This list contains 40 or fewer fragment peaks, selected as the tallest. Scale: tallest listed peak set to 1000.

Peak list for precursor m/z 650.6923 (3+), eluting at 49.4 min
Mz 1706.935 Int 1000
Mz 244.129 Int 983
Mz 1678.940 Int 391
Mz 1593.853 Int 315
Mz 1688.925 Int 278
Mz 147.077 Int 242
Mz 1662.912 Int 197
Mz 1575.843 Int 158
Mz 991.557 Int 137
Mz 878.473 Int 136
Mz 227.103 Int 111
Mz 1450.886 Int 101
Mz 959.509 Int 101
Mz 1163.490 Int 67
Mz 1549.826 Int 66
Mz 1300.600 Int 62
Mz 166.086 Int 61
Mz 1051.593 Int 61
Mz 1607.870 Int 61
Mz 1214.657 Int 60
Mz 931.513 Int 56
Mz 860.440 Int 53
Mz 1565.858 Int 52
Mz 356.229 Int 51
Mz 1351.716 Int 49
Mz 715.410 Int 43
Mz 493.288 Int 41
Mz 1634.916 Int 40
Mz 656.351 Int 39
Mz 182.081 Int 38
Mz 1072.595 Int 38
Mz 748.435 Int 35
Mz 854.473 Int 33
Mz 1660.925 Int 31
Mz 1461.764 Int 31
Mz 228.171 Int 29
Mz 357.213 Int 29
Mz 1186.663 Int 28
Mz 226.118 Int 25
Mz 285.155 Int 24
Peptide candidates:
1. VKQHYGFVLYRTTLPQ, 99%
Modifications: none | Molecular formula: C92H140N24O23 | Mass error: +1.4 ppm | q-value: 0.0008 | Protein: Beta-galactosidase (GLB1, P16278) | Position in protein: 409-424 | Protein's organism: Homo sapiens | Precursor neutral mass: 1949.055 Da | Residues the ladder does not order: V1-K2, G6-F7, R11-T13
Assigned peaks:
Mz 1706.935 Int 1000 b14
Mz 244.129 Int 983 y2
Mz 1678.940 Int 391 a14
Mz 1593.853 Int 315 b13
Mz 1688.925 Int 278 b14-18
Mz 147.077 Int 242 y1
Mz 1662.912 Int 197 n/a
Mz 1575.843 Int 158 b13-18
Mz 991.557 Int 137 y8
Mz 878.473 Int 136 y7
Mz 227.103 Int 111 y2-17
Mz 1450.886 Int 101 n/a
Mz 959.509 Int 101 b8
Mz 1163.490 Int 67 n/a
Mz 1549.826 Int 66 n/a
Mz 1300.600 Int 62 n/a
Mz 166.086 Int 61 n/a
Mz 1051.593 Int 61 n/a
Mz 1607.870 Int 61 n/a
Mz 1214.657 Int 60 n/a
Mz 931.513 Int 56 a8
Mz 860.440 Int 53 b7
Mz 1565.858 Int 52 a13
Mz 356.229 Int 51 b3
Mz 1351.716 Int 49 n/a
Mz 715.410 Int 43 y6
Mz 493.288 Int 41 b4
Mz 1634.916 Int 40 n/a
Mz 656.351 Int 39 b5
Mz 182.081 Int 38 n/a
Mz 1072.595 Int 38 b9
Mz 748.435 Int 35 n/a
Mz 854.473 Int 33 n/a
Mz 1660.925 Int 31 n/a
Mz 1461.764 Int 31 n/a
Mz 228.171 Int 29 b2
Mz 357.213 Int 29 y3
Mz 1186.663 Int 28 n/a
Mz 226.118 Int 25 y2-18
Mz 285.155 Int 24 n/a

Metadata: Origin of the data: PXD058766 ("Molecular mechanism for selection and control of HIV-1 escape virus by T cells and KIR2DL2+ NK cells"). The study's record names Homo sapiens and Human immunodeficiency virus 1. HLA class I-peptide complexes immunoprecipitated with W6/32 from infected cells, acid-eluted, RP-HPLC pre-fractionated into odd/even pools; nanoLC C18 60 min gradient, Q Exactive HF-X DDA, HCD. Recorded for this sample: strain: CD4.221-C*12:02; material: B lymphoblastoid cells; treatment: HIV-1 NL4-3 PolV472A infection; genotype: virus Pol V472A mutant; time: 3 days post infection; extract: HLA class I peptides (W6/32 immunoprecipitation); fraction: odd fraction pool. Digestion enzyme: none used.